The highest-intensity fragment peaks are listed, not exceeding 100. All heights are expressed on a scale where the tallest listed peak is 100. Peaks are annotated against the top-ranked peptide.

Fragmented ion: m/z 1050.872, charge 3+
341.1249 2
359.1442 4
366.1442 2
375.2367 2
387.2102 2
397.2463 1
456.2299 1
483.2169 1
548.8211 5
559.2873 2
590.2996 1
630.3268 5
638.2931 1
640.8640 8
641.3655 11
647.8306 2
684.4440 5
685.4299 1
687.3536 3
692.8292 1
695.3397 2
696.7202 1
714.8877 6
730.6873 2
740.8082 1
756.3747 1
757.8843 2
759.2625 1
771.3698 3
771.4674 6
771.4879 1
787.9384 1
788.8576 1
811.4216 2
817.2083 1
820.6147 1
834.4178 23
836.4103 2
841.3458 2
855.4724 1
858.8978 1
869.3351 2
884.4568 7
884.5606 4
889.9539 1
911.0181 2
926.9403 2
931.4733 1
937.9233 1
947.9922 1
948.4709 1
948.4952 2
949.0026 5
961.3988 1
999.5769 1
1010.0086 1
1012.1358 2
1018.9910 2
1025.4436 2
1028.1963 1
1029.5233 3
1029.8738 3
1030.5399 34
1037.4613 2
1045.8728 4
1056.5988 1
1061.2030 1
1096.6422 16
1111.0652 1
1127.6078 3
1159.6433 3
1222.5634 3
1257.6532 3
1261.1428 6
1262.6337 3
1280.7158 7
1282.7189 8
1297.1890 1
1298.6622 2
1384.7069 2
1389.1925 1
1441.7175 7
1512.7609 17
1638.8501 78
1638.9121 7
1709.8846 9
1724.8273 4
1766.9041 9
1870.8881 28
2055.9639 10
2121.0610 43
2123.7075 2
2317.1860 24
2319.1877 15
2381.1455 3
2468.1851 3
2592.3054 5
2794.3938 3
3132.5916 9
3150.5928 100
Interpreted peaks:
375.24 y3
684.44 y6
771.47 y7
884.56 y8
999.58 y9
1096.64 y10
548.82 y10^2+
1280.72 y12
640.86 y12^2+
1638.85 y15
1709.88 y16
1766.90 y17
947.99 y19^2+
2121.06 y21
2317.19 y23
1261.14 y25^2+
2592.31 y26
2794.39 y28
559.29 b5
630.33 b6
687.35 b7
834.42 b8
931.47 b9
1030.54 b10
1127.61 b11
1384.71 b14
1441.72 b15
1512.76 b16
1870.89 b19
811.42 y15-NH3^2+
1389.19 y28-NH3^2+
926.94 b19-H2O^2+
1018.99 b21-H2O^2+
3150.59 precursor
397.25 internal SPLV
483.22 internal PEGAGA
641.37 y12^2+ M+1
948.50 y19^2+ M+1
Putative peptide: KEVMAAGFPVPEGAGAPNM[Oxidation]PSPDISPLVTVR (99%)
PTMs: oxidation on M19
Elemental formula: C139H224N36O43S2
Calculated monoisotopic mass: 3149.5889 Da
Matched intensity: 74%
Bond coverage: 19 of 30

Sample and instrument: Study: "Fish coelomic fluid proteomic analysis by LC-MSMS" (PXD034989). Proteins were digested with trypsin. Source instrument: timsTOF Pro.